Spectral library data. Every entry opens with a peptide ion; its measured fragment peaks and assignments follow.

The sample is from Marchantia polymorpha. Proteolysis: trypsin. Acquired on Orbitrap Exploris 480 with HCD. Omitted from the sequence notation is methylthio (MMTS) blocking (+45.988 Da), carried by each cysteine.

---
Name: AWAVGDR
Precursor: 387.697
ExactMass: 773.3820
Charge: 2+
mass: [120.081, 130.065, 132.081, 141.066, 142.122, 143.118, 145.060, 145.097, 157.108, 158.084, 158.092, 159.091, 169.076, 170.060, 171.112, 173.055, 173.092, 175.119, 185.107, 187.086, 187.144, 197.128, 212.103, 213.102, 215.138, 230.128, 241.097, 254.150, 258.123, 268.140, 271.176, 273.119, 288.203, 312.130, 329.161, 330.140, 343.160, 343.666, 347.167, 401.285, 429.208, 446.235, 482.235, 488.318, 499.258, 500.245, 500.354, 517.272, 559.355, 572.277, 616.378, 628.253, 642.392, 660.402, 670.388, 703.349]
y: [0.05, 0.09, 0.25, 0.01, 0.04, 0.05, 0.02, 0.02, 0.01, 0.03, 0.07, 0.11, 0.01, 0.07, 0.03, 0.01, 0.01, 0.33, 0.04, 0.47, 0.06, 0.03, 0.04, 0.04, 0.02, 0.37, 0.02, 0.01, 0.28, 0.01, 0.02, 0.03, 0.02, 0.02, 0.04, 0.12, 0.02, 0.05, 0.14, 0.02, 0.03, 0.27, 0.02, 0.04, 0.02, 0.04, 0.02, 1.00, 0.13, 0.01, 0.02, 0.02, 0.02, 0.14, 0.01, 0.04]
annotation: [null, null, null, null, null, "int. AV-CO", "int. GD-CO", null, "y1-H2O", null, "y1-NH3", "Imm-W", null, null, "int. AV", "int. GD", null, "y1", null, null, null, null, null, null, null, "a2", null, null, "b2", null, null, "y2-NH3", null, null, "b3", "y3-NH3", "int. AVGD", "y6-NH3 2+", "y3", null, "y4-NH3", "y4", null, null, "y5-H2O", "y5-NH3", null, "y5", null, null, null, null, null, null, null, "y6"]
Confidence: 99%

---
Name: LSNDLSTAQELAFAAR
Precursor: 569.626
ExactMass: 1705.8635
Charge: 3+
mass: [120.081, 129.102, 130.086, 131.070, 136.075, 143.081, 145.097, 147.112, 158.093, 159.091, 171.113, 173.128, 175.119, 175.143, 183.148, 185.056, 187.071, 191.118, 201.123, 203.117, 219.113, 219.149, 229.117, 229.130, 233.164, 240.098, 241.082, 242.150, 246.156, 246.181, 258.108, 300.167, 317.109, 317.193, 317.215, 357.176, 385.171, 412.183, 417.722, 430.192, 431.260, 444.239, 464.260, 487.774, 490.264, 517.222, 535.297, 543.277, 544.344, 648.382, 665.286, 691.417, 729.807, 738.321, 777.424, 793.842, 834.432, 877.489, 888.457, 905.485, 972.481, 1059.494, 1117.569, 1164.597]
y: [0.81, 0.15, 0.11, 0.10, 0.24, 0.07, 0.07, 0.14, 0.07, 0.07, 0.06, 0.13, 0.44, 0.10, 0.08, 0.06, 0.07, 0.12, 0.24, 0.10, 0.10, 0.07, 0.07, 0.08, 0.07, 0.07, 0.07, 0.08, 0.08, 0.12, 0.06, 0.09, 0.13, 0.26, 0.08, 0.15, 0.08, 0.07, 0.12, 0.23, 0.24, 0.10, 0.59, 0.06, 0.08, 0.08, 1.00, 0.09, 0.13, 0.46, 0.08, 0.08, 0.10, 0.10, 0.50, 0.09, 0.08, 0.08, 0.09, 0.22, 0.08, 0.07, 0.08, 0.08]
annotation: ["Imm-F", null, null, null, null, "int. AA", null, null, "y1-NH3", null, null, "a2", "y1", null, null, null, null, "int. AF-CO", "b2", null, "int. AF", null, "int. DL", "y2-NH3", null, "int. QE-H2O", null, null, "y2", null, "int. QE", "y3-NH3", "int. SND", "y3", null, null, null, "b4-H2O", null, "b4", null, "y8-H2O 2+", "y4", null, null, null, "y5", "b5", null, "y6", null, null, null, null, "y7", null, null, null, "y8-NH3", "y8", null, "b10", null, "y11"]
Confidence: 99%

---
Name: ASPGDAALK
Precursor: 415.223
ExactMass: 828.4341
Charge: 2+
mass: [127.086, 129.102, 130.086, 131.081, 147.113, 155.081, 157.097, 157.133, 159.076, 159.113, 167.081, 175.118, 183.112, 185.092, 185.128, 187.108, 226.154, 244.092, 244.165, 258.108, 260.196, 262.139, 270.108, 289.162, 302.134, 313.150, 314.164, 315.129, 331.233, 336.189, 341.145, 371.156, 375.223, 379.706, 383.193, 384.188, 384.236, 402.271, 412.182, 418.204, 428.213, 470.224, 473.272, 497.271, 497.317, 515.317, 517.271, 517.299, 525.265, 540.360, 543.277, 568.355, 574.318, 579.288, 628.306, 644.359, 645.329, 671.371, 674.337, 682.384, 683.384, 695.335, 731.393, 756.424]
y: [0.03, 0.29, 0.20, 0.35, 0.36, 0.06, 0.04, 0.12, 0.21, 0.07, 0.04, 0.04, 0.03, 0.02, 0.04, 0.04, 0.02, 0.03, 0.24, 0.03, 0.07, 0.05, 0.21, 0.05, 0.02, 0.03, 0.05, 0.08, 0.05, 1.00, 0.12, 0.05, 0.03, 0.02, 0.02, 0.10, 0.02, 0.11, 0.30, 0.04, 0.03, 0.03, 0.04, 0.12, 0.02, 0.03, 0.04, 0.04, 0.08, 0.02, 0.03, 0.03, 0.53, 0.03, 0.03, 0.05, 0.07, 0.41, 0.03, 0.03, 0.06, 0.05, 0.11, 0.03]
annotation: ["int. PG-CO", "y1-H2O", "y1-NH3", "a2", "y1", "int. PG", "int. SP-CO", "int. AL-CO", "b2", null, "int. SP-H2O", null, null, "int. SP", "int. AL", null, null, "int. GDA", null, "int. DAA", "y2", null, "int. PGD", null, null, "b4", null, "int. GDAA", "y3", "y7 2+", "int. PGDA", null, null, "y8 2+", null, null, null, "y4", "int. PGDAA", null, null, null, null, null, null, null, null, "y5", "int. PGDAAL", null, null, null, "y6", null, null, null, null, "y7", null, null, null, null, null, null]
Confidence: 99%

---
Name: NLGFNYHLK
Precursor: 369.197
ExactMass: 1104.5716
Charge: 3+
mass: [120.081, 129.102, 130.086, 136.075, 138.091, 141.102, 147.113, 155.118, 166.061, 166.086, 177.102, 181.097, 183.113, 199.131, 200.139, 205.097, 223.155, 228.134, 242.186, 250.119, 251.102, 251.150, 260.196, 262.118, 280.663, 284.103, 301.129, 319.140, 328.165, 328.835, 334.511, 337.684, 352.173, 357.671, 357.846, 371.668, 392.675, 397.162, 397.255, 398.145, 402.705, 406.671, 411.218, 414.213, 415.171, 437.218, 439.728, 442.207, 472.222, 484.218, 512.213, 513.202, 528.255, 560.318, 577.276, 591.267, 605.271, 619.262, 657.333, 674.361, 675.276, 685.328, 732.347, 878.450]
y: [1.00, 0.22, 0.16, 0.31, 0.06, 0.14, 0.22, 0.22, 0.04, 0.09, 0.79, 0.03, 0.22, 0.09, 0.64, 0.10, 0.09, 0.07, 0.04, 0.03, 0.11, 0.20, 0.21, 0.04, 0.07, 0.03, 0.13, 0.03, 0.10, 0.05, 0.77, 0.08, 0.03, 0.05, 0.25, 0.04, 0.06, 0.05, 0.25, 0.03, 0.04, 0.04, 0.09, 0.10, 0.22, 0.04, 0.05, 0.10, 0.03, 0.03, 0.13, 0.03, 0.06, 0.19, 0.04, 0.04, 0.08, 0.04, 0.12, 0.38, 0.05, 0.04, 0.03, 0.08]
annotation: ["Imm-F", "y1-H2O", "y1-NH3", "Imm-Y", null, null, "y1", null, null, null, "int. GF-CO", null, null, "y3 2+", "a2", "int. GF", "int. HL-CO", "b2", "y2-H2O", null, null, "int. HL", "y2", "int. FN", "y4 2+", null, "int. YH", "int. GFN", null, null, null, "y5 2+", null, null, null, null, null, null, "y3", null, "y6-NH3 2+", null, "y6 2+", "b4-H2O", "int. NYH", null, "y7 2+", null, null, null, null, null, "b5-H2O", "y4", null, null, null, null, "y5-NH3", "y5", null, null, null, "y7"]
Confidence: 99%

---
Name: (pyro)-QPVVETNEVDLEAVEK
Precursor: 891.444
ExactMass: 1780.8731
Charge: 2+
mass: [120.081, 129.102, 130.086, 147.113, 157.097, 167.081, 171.149, 181.097, 185.092, 199.144, 201.123, 209.092, 213.087, 216.097, 229.118, 244.093, 258.145, 276.155, 280.165, 308.160, 312.155, 327.129, 328.187, 330.166, 343.162, 345.140, 358.160, 375.223, 379.234, 407.228, 429.198, 446.261, 458.188, 474.183, 528.267, 533.267, 536.271, 555.240, 559.237, 573.251, 575.302, 619.311, 637.321, 657.306, 688.387, 771.350, 801.363, 803.413, 827.504, 862.391, 872.400, 880.405, 902.480, 1001.441, 1031.525, 1128.544, 1145.566, 1193.546, 1229.589, 1246.614, 1340.632, 1357.641, 1375.657, 1474.724]
y: [0.11, 0.14, 0.09, 0.18, 0.07, 0.07, 0.66, 0.11, 0.07, 0.16, 0.16, 0.21, 0.09, 0.08, 0.35, 0.09, 0.18, 0.28, 0.67, 0.15, 0.06, 0.06, 0.12, 0.12, 0.06, 0.14, 0.08, 0.18, 1.00, 0.64, 0.14, 0.39, 0.06, 0.07, 0.10, 0.06, 0.21, 0.07, 0.06, 0.07, 0.29, 0.07, 0.07, 0.07, 0.28, 0.06, 0.06, 0.52, 0.31, 0.09, 0.11, 0.21, 0.37, 0.09, 0.24, 0.07, 0.37, 0.12, 0.08, 0.82, 0.06, 0.17, 0.46, 0.06]
annotation: [null, "y1-H2O", "y1-NH3", "y1", null, null, "int. VV-CO", "a2", null, "int. VV", "int. VE-CO", "b2", null, "int. TN", "int. VE", "int. NE", "y2-H2O", "y2", "a3", "b3", "int. VET-H2O", "int. ETN-H2O", "int. VVE", "int. VET", "int. NEV", "int. ETN", "int. DLE", "y3", "a4", "b4", "int. DLEA", "y4", "int. NEVD", "int. ETNE", null, null, "b5", null, null, null, "y5", "b6-H2O", "b6", null, "y6", null, null, "y7", null, "b8-H2O", null, "b8", "y8", null, "y9", "y10-NH3", "y10", null, "y11-NH3", "y11", null, "y12-H2O", "y12", "y13"]
Confidence: 99%

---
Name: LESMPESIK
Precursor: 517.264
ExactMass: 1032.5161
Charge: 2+
mass: [120.081, 129.102, 130.065, 130.086, 131.070, 143.081, 147.113, 148.060, 149.081, 152.107, 159.092, 170.117, 173.128, 175.119, 186.123, 191.084, 197.128, 199.071, 199.107, 215.139, 217.082, 219.079, 227.102, 236.103, 243.134, 260.196, 287.165, 296.123, 312.155, 314.134, 329.218, 330.112, 330.165, 347.228, 367.196, 381.212, 385.208, 399.223, 409.207, 427.164, 427.217, 445.175, 445.229, 456.209, 476.271, 496.185, 514.197, 532.206, 537.300, 555.313, 573.323, 609.268, 617.294, 627.279, 642.393, 643.239, 645.294, 704.363, 773.385, 791.395, 801.384, 884.416, 902.427, 920.438]
y: [0.01, 0.05, 0.02, 0.05, 0.03, 0.04, 0.12, 0.01, 0.02, 0.03, 0.01, 0.02, 0.02, 0.02, 0.02, 0.05, 0.06, 0.03, 0.04, 1.00, 0.03, 0.03, 0.18, 0.01, 0.47, 0.06, 0.05, 0.16, 0.11, 0.28, 0.02, 0.03, 0.18, 0.26, 0.02, 0.03, 0.01, 0.07, 0.12, 0.03, 0.09, 0.03, 0.02, 0.01, 0.04, 0.03, 0.06, 0.04, 0.02, 0.07, 1.00, 0.04, 0.02, 0.04, 0.01, 0.02, 0.01, 0.12, 0.03, 0.82, 0.01, 0.02, 0.12, 0.29]
annotation: [null, "y1-H2O", null, "y1-NH3", null, null, "y1", null, null, null, null, null, null, null, null, "int. SM-CO", null, "int. ES-H2O", "int. PE-CO", "a2", "int. ES", "int. SM", "int. PE", null, "b2", "y2", "y5 2+", "int. PES-H2O", "b3-H2O", "int. PES", "y3-H2O", null, "b3", "y3", null, null, null, null, null, null, "int. PESI", "int. ESMP", null, null, "y4", null, null, null, null, "y5-H2O", "y5", null, null, null, null, null, null, "y6", "y7-H2O", "y7", null, null, "y8-H2O", "y8"]
Confidence: 99%